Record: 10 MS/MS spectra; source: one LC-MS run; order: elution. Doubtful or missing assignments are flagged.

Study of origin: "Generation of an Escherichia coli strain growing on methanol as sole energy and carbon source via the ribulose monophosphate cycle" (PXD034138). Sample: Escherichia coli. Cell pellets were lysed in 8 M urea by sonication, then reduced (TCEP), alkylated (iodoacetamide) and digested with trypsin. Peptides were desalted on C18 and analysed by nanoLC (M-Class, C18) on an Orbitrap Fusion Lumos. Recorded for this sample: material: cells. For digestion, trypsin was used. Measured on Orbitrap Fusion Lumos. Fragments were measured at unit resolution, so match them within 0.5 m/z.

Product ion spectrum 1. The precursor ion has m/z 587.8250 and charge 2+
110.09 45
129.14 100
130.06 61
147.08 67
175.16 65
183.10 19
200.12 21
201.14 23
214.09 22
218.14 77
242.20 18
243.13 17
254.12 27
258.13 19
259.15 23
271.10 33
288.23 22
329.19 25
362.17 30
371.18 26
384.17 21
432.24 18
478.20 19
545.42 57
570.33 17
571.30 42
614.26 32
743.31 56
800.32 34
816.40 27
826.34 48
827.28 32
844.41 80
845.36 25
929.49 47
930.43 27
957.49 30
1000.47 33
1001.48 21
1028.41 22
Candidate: NRITEETLAK
Confidence: very high, 99%
Alternatives: n/a
Fragment ions: 147.08 y1+, 218.14 y2+, 432.24 y4+, 271.10 b2+, 384.17 b3+, 614.26 b5+, 743.31 b6+, 844.41 b7+, 957.49 b8+, 1028.41 b9+, 129.14 y1-H2O+, 200.12 y2-H2O+, 201.14 y2-NH3+, 254.12 b2-NH3+, 826.34 b7-H2O+, 816.40 a7+, 827.28 b7-H2O+ isotope, 845.36 b7+ isotope

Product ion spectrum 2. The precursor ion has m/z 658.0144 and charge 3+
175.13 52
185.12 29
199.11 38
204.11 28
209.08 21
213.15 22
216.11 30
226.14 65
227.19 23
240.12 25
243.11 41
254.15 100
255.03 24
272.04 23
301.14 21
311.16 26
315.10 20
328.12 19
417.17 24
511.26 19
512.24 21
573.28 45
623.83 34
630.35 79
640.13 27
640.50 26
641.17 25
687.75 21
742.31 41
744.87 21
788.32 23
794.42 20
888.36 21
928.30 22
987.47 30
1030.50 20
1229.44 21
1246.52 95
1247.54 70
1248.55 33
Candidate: GTLIVNKPQSLRDC[Carbamidomethyl]NEK
Confidence: high, 90%
Alternatives: n/a
Fragment ions: 1246.52 y10+, 623.83 y10++, 687.75 y11++, 744.87 y12++, 794.42 y13++, 272.04 b3+, 254.15 b3-H2O+, 1247.54 y10+ isotope

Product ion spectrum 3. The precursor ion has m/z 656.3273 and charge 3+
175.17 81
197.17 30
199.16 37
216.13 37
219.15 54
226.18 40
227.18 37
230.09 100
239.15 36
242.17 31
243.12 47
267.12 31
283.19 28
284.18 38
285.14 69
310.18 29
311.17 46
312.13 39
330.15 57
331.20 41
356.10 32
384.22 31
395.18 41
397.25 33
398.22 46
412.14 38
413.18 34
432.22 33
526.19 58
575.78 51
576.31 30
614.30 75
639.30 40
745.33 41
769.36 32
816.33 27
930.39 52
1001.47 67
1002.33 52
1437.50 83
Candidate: [Acetyl]-AESTVTADSKLTSSDTRR
Confidence: very high, 99%
Alternatives: n/a
Fragment ions: 175.17 y1+, 331.20 y2+, 432.22 y3+, 575.78 y10++, 384.22 y10+++, 769.36 y14++, 243.12 b2+, 330.15 b3+

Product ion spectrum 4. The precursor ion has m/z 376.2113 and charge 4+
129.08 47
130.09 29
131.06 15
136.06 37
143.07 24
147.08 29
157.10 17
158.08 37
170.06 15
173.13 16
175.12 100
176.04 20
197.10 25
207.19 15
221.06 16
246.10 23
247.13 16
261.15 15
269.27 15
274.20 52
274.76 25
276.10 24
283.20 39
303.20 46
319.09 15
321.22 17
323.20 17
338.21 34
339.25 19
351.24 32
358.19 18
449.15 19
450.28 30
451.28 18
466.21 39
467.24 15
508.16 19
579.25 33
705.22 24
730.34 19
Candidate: RGHLTASTVIQYR
Confidence: very high, 99%
Alternatives: n/a
Fragment ions: 175.12 y1+, 338.21 y2+, 466.21 y3+, 579.25 y4+, 351.24 b3+, 283.20 b5++, 157.10 y1-H2O+, 158.08 y1-NH3+, 197.10 b2-NH3+, 129.08 a1+, 323.20 a3+, 136.06 imm Y, 467.24 y3+ isotope

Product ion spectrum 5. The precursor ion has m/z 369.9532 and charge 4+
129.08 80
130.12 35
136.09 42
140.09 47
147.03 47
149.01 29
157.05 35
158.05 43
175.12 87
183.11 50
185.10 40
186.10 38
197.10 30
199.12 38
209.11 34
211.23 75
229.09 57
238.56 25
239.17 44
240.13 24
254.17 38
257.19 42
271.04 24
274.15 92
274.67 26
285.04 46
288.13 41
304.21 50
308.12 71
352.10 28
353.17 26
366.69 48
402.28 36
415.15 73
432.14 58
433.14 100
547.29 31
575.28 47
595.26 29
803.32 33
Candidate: AHRPIIDELQER
Confidence: very high, 99%
Alternatives: n/a
Fragment ions: 175.12 y1+, 304.21 y2+, 432.14 y3+, 209.11 b2+, 183.11 b3++, 575.28 b5+, 288.13 b5++, 803.32 b7+, 402.28 b7++, 157.05 y1-H2O+

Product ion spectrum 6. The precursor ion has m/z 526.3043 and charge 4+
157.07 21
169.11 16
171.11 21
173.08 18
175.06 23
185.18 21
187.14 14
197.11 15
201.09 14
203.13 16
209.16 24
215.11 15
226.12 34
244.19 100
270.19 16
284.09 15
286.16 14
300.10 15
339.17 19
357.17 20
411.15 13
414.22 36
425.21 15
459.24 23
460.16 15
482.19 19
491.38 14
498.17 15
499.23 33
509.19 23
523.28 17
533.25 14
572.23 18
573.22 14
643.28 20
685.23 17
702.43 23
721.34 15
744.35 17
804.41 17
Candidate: RSIGSLAKPATYLTALSQPK
Confidence: high, 90%
Alternatives: n/a
Fragment ions: 459.24 y4+, 572.23 y5+, 643.28 y6+, 744.35 y7+, 357.17 b3+, 414.22 b4+, 491.38 b10++, 339.17 b3-H2O+, 721.34 b14-H2O++, 226.12 y2-H2O+ or b2-H2O+, 244.19 y2+ or b2+

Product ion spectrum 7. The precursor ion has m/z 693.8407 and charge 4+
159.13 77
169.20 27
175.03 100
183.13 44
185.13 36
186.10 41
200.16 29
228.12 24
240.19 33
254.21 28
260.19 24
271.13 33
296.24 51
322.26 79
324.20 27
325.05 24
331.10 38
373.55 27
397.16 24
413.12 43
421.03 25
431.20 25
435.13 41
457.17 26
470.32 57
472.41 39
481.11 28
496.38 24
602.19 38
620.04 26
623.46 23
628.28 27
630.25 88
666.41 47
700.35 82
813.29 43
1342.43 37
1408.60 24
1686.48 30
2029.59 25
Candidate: MRPSLDIEQVATGEHWYGQQAVEK
Confidence: low, 60%
Alternatives: n/a
Fragment ions: 623.46 y10++, 700.35 b6+, 813.29 b7+, 271.13 b2-NH3+, 260.19 a2+, 159.13 imm W

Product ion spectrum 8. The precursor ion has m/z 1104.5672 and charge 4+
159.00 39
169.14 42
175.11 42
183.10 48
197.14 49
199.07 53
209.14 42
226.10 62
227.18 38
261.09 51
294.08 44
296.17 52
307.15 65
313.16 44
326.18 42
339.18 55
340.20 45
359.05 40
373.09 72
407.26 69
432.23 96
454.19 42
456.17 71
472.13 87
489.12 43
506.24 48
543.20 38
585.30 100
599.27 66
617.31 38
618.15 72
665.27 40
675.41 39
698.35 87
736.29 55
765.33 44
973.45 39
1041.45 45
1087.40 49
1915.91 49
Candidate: KPVVLQAHLDMVPQKNNDTVHDFTKDPIQPYIDGEWVK
Confidence: low, 60%
Alternatives: n/a
Fragment ions: 432.23 y3+, 618.15 y5+, 226.10 b2+, 665.27 b6+, 736.29 b7+, 307.15 b3-H2O+, 159.00 imm W

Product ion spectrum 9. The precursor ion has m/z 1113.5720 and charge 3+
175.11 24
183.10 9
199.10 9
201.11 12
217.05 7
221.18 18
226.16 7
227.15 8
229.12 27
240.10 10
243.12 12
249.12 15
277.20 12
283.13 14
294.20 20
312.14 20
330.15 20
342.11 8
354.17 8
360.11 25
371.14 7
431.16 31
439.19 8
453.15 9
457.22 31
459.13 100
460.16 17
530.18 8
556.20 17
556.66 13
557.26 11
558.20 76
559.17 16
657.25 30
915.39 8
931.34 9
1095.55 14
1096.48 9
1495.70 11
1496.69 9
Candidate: LDTFEAEKNQQVFYIGTNQPEVLTEIRR
Confidence: low, 60%
Alternatives: n/a
Fragment ions: 175.11 y1+, 229.12 b2+, 330.15 b3+, 657.25 y5-NH3+, 1095.55 y9-NH3+, 312.14 b3-H2O+, 459.13 b4-H2O+, 201.11 a2+, 1495.70 y13-NH3+ or b26-H2O++, 460.16 b4-H2O+ isotope, 1096.48 y9-NH3+ isotope

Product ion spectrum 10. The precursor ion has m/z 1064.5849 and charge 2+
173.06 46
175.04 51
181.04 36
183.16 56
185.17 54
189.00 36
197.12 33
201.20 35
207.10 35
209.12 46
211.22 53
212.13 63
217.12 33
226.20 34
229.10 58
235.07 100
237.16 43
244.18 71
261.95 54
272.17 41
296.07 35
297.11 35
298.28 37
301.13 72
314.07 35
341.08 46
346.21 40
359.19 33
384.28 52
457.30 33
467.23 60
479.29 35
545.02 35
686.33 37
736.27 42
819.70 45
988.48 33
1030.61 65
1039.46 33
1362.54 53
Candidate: IQDRFAEGILLTLIEDGPK
Confidence: high, 90%
Alternatives: n/a
Fragment ions: 244.18 y2+, 301.13 y3+, 545.02 y5+, 1030.61 b9+, 226.20 y2-H2O+